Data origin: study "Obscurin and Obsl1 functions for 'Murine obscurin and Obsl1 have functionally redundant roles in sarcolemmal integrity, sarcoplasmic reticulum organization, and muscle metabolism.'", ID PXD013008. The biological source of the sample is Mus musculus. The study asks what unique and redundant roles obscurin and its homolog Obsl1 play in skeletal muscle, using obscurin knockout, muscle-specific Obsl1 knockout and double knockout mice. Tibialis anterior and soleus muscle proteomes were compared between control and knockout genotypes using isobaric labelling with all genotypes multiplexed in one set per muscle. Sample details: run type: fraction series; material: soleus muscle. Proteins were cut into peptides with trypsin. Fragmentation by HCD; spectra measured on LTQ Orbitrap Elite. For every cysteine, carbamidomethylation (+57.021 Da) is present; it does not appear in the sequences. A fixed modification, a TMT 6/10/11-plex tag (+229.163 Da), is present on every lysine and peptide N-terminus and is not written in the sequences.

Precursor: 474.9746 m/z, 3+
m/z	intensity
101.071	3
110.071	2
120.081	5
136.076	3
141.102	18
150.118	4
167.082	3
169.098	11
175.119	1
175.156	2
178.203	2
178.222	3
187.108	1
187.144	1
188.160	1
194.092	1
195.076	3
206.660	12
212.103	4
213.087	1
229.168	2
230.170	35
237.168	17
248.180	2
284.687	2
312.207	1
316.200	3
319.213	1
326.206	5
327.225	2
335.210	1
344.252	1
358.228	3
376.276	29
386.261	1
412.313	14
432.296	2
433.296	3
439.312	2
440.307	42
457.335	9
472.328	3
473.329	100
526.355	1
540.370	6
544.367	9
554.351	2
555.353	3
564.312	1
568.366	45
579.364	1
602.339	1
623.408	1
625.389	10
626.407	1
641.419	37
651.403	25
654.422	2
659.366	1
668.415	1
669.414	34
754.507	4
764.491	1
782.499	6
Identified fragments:
376.276,y1 +K
473.329,y2 +P
237.168,y2^2+
544.367,y3 +A
641.419,y4 +P
754.507,y5 +L
327.225,b1 +P
440.307,b2 +I
568.366,b3 +Q
669.414,b4 +T
782.499,b5 +L
526.355,y3-H2O
623.408,y4-H2O
651.403,b4-H2O
764.491,b5-H2O
412.313,a2
540.370,a3
141.102,int PA-CO
169.098,int PA
101.071,immonium Q
230.170,cleaved tag
Match: PIQTLPAPK
Match probability: 99%
Modifications: only the fixed ones
Elemental formula: C61[13C]8H117N13[15N]2O16
Calculated monoisotopic mass: 1421.9012 Da
Explained intensity: 79%
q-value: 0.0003
Protein: Myotilin (Myot, Q9JIF9)
Position in protein: 442-450
Observed mass: 1421.902 Da